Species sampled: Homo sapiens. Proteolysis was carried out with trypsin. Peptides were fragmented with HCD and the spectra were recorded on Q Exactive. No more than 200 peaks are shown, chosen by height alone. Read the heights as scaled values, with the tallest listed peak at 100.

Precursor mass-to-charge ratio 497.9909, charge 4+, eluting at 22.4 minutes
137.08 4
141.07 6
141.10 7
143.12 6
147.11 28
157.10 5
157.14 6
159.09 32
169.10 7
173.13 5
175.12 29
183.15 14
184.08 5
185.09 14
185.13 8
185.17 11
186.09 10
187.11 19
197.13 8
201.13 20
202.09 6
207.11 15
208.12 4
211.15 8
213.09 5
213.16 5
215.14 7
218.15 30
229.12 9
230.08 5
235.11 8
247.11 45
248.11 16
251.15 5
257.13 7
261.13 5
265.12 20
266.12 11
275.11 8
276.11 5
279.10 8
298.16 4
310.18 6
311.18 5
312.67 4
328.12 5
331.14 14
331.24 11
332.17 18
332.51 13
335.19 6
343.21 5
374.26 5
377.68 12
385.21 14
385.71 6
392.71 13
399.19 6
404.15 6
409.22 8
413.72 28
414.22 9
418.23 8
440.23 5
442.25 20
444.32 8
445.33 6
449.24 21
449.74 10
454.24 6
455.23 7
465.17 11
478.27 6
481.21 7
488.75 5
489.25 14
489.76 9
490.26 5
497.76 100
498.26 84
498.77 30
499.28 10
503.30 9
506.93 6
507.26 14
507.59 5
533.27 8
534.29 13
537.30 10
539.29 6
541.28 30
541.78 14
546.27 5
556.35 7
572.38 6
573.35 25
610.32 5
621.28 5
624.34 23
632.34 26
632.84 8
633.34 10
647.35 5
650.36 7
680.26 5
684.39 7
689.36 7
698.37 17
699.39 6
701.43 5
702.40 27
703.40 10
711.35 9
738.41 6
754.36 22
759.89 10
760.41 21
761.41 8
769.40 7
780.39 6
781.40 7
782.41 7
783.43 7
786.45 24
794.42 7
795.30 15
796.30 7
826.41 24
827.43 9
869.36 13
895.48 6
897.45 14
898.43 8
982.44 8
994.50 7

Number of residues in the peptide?
Its length is 18 residues.

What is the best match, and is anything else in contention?
SGWYDADLSPAGHEEAKR - near certain, 99%

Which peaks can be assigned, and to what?
159.09 imm. W, 175.12 y1, 331.14 b3, 332.17 y9+++, 332.51 y9+++ 13C, 374.26 y3, 385.21 y6++, 385.71 y6++ 13C, 413.72 y7++, 414.22 y7++ 13C, 440.23 y8-H2O++, 449.24 y8++, 449.74 y8++ 13C, 488.75 y9-H2O++, 489.25 y9-NH3++, 503.30 y4, 541.28 y10++, 541.78 y10++ 13C, 632.34 y5, 633.34 y5 13C, 680.26 b6, 769.40 y6, 795.30 b7, 796.30 b7 13C, 826.41 y7, 897.45 y8, 994.50 y9

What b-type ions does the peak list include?
b3, b6 and b7.

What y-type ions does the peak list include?
y1, y3, y4, y5, y6, y7, y8, y9 and y10.

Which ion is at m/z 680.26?
That's b6 at m/z 680.26, in other words the first 6 residues (SGWYDA), charge 1+.